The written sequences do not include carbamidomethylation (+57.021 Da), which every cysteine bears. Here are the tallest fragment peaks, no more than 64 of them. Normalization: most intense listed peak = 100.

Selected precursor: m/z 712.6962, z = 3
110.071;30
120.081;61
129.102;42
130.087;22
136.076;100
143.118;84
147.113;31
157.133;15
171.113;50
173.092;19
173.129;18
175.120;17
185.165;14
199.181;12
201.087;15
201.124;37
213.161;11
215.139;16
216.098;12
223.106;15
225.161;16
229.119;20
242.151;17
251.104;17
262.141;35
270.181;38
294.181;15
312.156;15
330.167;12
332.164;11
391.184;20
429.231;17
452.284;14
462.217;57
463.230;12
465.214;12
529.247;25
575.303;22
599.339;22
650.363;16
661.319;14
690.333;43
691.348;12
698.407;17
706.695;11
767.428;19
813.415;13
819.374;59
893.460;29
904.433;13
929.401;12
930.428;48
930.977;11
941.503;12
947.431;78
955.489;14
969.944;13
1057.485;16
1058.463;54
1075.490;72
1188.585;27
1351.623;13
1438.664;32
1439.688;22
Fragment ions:
| m/z | ion |
|---|---|
| 147.113 | y1 +K |
| 262.141 | y2 +D |
| 391.184 | y3 +E |
| 462.217 | y4 +A |
| 575.303 | y5 +I |
| 690.333 | y6 +D |
| 819.374 | y7 +E |
| 947.431 | y8 +Q |
| 1075.490 | y9 +Q |
| 1188.585 | y10 +I |
| 1351.623 | y11 +Y |
| 1438.664 | y12 +S |
| 171.113 | b2 +GL |
| 270.181 | b3 +V |
| 599.339 | b6 +ESL |
| 698.407 | b7 +V |
| 129.102 | y1-H2O |
| 130.087 | y1-NH3 |
| 465.214 | y8-H2O²⁺ |
| 1057.485 | y9-H2O |
| 1058.463 | y9-NH3 |
| 529.247 | y9-H2O²⁺ |
| 767.428 | b8-H2O |
| 143.118 | a2 |
| 706.695 | precursor-H2O³⁺ |
| 173.092 | internal-AE-CO |
| 173.129 | internal-SL-CO |
| 185.165 | internal-LV-CO |
| 201.087 | internal-AE |
| 201.124 | internal-SL |
| 213.161 | internal-LV |
| 223.106 | internal-SY-CO |
| 229.119 | internal-VE |
| 242.151 | internal-IQ |
| 251.104 | internal-SY |
| 312.156 | internal-ESL-H2O |
| 330.167 | internal-ESL |
| 136.076 | Y immonium |
Suggested sequence: GLVESLVSYIQQEDIAEDK 0.99
Chemical formula: C93H150N22O35
Calculated mass: 2135.0634 Da
Backbone bonds with an ion: 15 of 18
Measured neutral mass: 2135.067 Da

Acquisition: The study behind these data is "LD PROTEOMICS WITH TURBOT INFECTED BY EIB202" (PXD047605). Material from Scophthalmus maximus was analysed. Recorded for this sample: material: liver lipid droplets; time: 48 hours post-injection; treatment: PBS injection (control). Proteins were proteolysed with trypsin. Instrument and fragmentation method: Q Exactive HF, HCD.